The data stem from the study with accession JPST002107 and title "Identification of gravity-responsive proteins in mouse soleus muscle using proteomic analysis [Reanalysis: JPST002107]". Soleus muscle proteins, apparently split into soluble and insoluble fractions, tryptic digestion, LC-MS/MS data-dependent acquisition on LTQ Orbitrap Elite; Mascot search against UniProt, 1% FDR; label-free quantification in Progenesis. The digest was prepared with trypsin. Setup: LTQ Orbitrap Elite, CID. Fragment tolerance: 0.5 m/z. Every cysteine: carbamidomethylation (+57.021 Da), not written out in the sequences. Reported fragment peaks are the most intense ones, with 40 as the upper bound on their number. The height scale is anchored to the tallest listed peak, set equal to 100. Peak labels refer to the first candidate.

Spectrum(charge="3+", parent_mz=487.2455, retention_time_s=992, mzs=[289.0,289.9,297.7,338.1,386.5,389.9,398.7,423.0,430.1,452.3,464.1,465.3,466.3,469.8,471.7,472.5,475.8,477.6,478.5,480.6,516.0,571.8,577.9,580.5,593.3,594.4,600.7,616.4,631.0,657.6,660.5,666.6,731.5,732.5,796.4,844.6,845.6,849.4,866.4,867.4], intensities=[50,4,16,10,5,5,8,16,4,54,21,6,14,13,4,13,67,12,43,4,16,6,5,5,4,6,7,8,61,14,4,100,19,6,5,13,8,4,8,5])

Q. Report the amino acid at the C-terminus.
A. Arginine, i.e. R.

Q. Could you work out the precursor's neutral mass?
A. First m/z − 1.00728, then × 3: 1458.715 Da.

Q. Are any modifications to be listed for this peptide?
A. Nope.

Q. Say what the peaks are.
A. y11^2 at 666.6 | y10^2 at 631.0 | y8^2 at 516.0 | y3 at 466.3 | y11-H2O^2 at 657.6 | y2 at 338.1 | b8 at 866.4 | y6^2 at 398.7 | y4 at 594.4 | y9^2 at 580.5 | y6 at 796.4 | b5 at 593.3 | b4 at 430.1

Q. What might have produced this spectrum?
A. KATEYASDQKYR 0.99

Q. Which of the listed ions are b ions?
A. b4, b5 and b8.

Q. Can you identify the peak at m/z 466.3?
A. The peak at m/z 466.3 is assigned to y3, which represents the last 3 residues (KYR), charge 1+.